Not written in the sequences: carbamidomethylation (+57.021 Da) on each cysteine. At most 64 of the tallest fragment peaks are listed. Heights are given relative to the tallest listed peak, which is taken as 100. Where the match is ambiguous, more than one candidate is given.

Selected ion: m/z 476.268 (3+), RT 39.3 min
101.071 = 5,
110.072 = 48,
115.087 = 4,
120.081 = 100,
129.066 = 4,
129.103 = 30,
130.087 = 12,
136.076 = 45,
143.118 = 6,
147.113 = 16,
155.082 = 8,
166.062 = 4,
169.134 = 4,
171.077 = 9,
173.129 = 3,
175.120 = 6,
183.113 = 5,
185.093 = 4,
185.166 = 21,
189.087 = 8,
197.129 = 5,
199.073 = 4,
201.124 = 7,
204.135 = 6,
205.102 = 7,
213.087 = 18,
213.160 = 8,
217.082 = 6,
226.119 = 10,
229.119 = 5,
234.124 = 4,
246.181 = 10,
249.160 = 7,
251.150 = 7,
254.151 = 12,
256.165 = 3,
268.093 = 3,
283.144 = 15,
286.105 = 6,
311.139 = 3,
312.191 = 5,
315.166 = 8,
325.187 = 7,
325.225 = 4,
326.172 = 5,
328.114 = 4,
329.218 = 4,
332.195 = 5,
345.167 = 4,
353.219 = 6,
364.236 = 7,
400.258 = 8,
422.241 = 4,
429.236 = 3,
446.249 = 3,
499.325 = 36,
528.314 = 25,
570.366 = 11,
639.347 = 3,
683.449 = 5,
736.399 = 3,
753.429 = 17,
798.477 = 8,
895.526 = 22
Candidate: FYIIHPQPVQGK (confident, 99%)
Elemental formula: C69H103N17O16 | Calculated monoisotopic mass: 1425.7769 Da | Matched intensity: 55% | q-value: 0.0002 | Order not shown by the fragments: F1-Y2, I3-H5, P6-Q7, P8-V9
Interpreted peaks: Q immonium at 101.07, H immonium at 110.07, F immonium at 120.08, y1-H2O at 129.10, y1-NH3 at 130.09, Y immonium at 136.08, y1 at 147.11, int(PV-CO) at 169.13, int(PV) at 197.13, y2 at 204.14, int(PQ) at 226.12, int(IH) at 251.15, a2 at 283.14, b2 at 311.14, y3-NH3 at 315.17, int(QPV) at 325.19, y3 at 332.20, int(IIH) at 364.24, int(PQPV) at 422.24, y5 at 528.31, y6-NH3 at 639.35, y7-NH3 at 736.40, y7 at 753.43

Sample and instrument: The sample: material: cell pellet. Peptides were produced with trypsin as the protease. What were the spectra measured on? Q Exactive.